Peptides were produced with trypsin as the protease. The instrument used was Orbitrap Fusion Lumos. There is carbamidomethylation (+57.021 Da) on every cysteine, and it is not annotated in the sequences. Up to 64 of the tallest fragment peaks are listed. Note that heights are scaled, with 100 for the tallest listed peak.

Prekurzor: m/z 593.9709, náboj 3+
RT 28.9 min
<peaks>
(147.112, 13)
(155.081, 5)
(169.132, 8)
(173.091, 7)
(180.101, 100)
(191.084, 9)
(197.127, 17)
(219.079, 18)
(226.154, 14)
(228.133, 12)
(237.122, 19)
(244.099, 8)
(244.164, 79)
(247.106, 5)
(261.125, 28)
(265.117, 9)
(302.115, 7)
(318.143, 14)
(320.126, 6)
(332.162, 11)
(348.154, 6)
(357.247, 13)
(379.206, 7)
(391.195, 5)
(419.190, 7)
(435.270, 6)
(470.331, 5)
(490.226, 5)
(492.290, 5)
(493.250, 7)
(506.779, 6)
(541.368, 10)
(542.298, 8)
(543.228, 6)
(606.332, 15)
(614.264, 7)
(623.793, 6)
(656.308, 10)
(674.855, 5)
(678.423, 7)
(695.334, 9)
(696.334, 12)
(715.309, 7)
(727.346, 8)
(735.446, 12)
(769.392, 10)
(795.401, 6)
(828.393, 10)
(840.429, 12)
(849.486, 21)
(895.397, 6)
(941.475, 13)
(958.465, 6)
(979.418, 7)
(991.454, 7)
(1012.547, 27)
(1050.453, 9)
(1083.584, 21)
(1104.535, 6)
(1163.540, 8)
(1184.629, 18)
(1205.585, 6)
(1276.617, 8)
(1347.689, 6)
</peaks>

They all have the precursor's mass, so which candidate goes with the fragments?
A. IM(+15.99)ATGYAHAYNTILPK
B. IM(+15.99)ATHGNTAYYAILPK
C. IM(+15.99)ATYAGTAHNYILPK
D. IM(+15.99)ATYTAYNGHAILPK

Choice D, IM(+15.99)ATYTAYNGHAILPK.

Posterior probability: 0.99
Labelled peaks: 147.112 = y(1) | 197.127 = b(2)-CH4SO | 226.154 = y(2)-H2O | 244.164 = y(2) | 261.125 = b(2) | 302.115 = M(+15.99)AT-H2O internal | 320.126 = M(+15.99)AT internal | 332.162 = b(3) | 357.247 = y(3) | 379.206 = GHAI internal | 435.270 = HAIL internal | 470.331 = y(4) | 506.779 = y(9)²⁺ | 541.368 = y(5) | 542.298 = y(10)²⁺ | 678.423 = y(6) | 735.446 = y(7) | 849.486 = y(8) | 1012.547 = y(9) | 1083.584 = y(10) | 1184.629 = y(11) | 1347.689 = y(12)